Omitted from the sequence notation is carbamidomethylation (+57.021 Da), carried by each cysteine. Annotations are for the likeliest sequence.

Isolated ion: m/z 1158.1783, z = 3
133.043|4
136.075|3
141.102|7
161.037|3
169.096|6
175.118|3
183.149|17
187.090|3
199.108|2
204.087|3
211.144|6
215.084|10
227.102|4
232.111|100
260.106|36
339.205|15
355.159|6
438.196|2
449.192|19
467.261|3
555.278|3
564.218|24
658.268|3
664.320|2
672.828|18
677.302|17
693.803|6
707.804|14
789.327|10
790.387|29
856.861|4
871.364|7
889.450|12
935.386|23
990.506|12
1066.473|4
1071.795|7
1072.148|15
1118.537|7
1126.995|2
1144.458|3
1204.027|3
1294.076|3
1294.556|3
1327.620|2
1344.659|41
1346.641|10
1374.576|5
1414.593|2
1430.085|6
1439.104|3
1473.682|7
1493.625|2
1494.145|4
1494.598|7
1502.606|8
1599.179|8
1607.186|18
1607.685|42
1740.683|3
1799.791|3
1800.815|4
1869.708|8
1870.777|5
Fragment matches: 133.043 -> a1; 136.075 -> Imm-Y; 175.118 -> y1; 183.149 -> internal-PI-CO; 199.108 -> internal-EP-CO; 211.144 -> internal-PI; 227.102 -> internal-EP; 232.111 -> a2; 260.106 -> b2; 339.205 -> internal-PIQ; 355.159 -> internal-PEQ; 449.192 -> y3; 467.261 -> internal-PIQQ; 555.278 -> internal-PEQTV; 564.218 -> y4; 664.320 -> y11-NH3^2+; 672.828 -> y11^2+; 677.302 -> y5; 790.387 -> y6; 889.450 -> y7; 990.506 -> y8; 1294.076 -> y21^2+; 1327.620 -> y11-NH3; 1344.659 -> y11; 1473.682 -> y12; 1493.625 -> y24-NH3^2+; 1607.186 -> y26^2+; 1607.685 -> y26^2+ isotope
Candidates, best first:
- CVPIQQCGCYHNGVYYEPEQTVLIDNCR - strong, 90%
Matched intensity: 67%; Species: Homo sapiens

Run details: The sample analysed here came from Homo sapiens. The sample: material: colorectal tissue, microdissected cells (FFPE); clinical group: adenoma. Precursors were fragmented using HCD.